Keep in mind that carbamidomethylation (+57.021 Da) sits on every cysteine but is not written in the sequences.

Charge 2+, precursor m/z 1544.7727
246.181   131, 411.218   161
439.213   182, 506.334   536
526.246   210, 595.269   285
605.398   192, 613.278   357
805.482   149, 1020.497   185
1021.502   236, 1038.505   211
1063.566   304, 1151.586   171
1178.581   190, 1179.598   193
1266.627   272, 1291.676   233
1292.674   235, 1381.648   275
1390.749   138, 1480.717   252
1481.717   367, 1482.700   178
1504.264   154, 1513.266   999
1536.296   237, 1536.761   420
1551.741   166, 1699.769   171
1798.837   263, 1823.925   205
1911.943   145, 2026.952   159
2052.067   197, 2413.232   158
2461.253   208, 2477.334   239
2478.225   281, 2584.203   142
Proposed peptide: VMAHSSPQSILDDVAM[Oxidation]VLDEEAEVFIVK
Confidence in the match: 0.99
Lower-ranked matches: none
Calculated mass: 3087.5144 Da
Precursor error: +5.3 ppm
Share of listed intensity explained: 56%
Cleavages seen: 17 of 27
Protein match: RNA-binding protein 25 (RBM25, P49756)
Position in protein: 798-825
Taxon: Homo sapiens
Measured neutral mass: 3087.531 Da
Order taken from the database: V1-H4, P7-I10, A22-E23, F25-I26, V27-K28
Marked peaks:
  246.18 y2
  411.22 a4
  439.21 b4
  506.33 y4
  526.25 b5
  595.27 b6-H2O
  605.40 y5
  613.28 b6
  805.48 y7
  1020.50 b10-H2O
  1021.50 b10-H2O isotope
  1038.51 b10
  1063.57 y9
  1151.59 b11
  1178.58 y10
  1266.63 b12
  1291.68 y11
  1292.67 y11 isotope
  1381.65 b13
  1390.75 y12
  1480.72 b14
  1481.72 b14 isotope
  1551.74 b15

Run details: The sample was prepared from Homo sapiens. Recorded for this sample: strain: U2OS; treatment: hydroxyurea; time: 24 h; extract: His10-SUMO-2 conjugate purification (denaturing). Digest: trypsin. Fragmentation by HCD.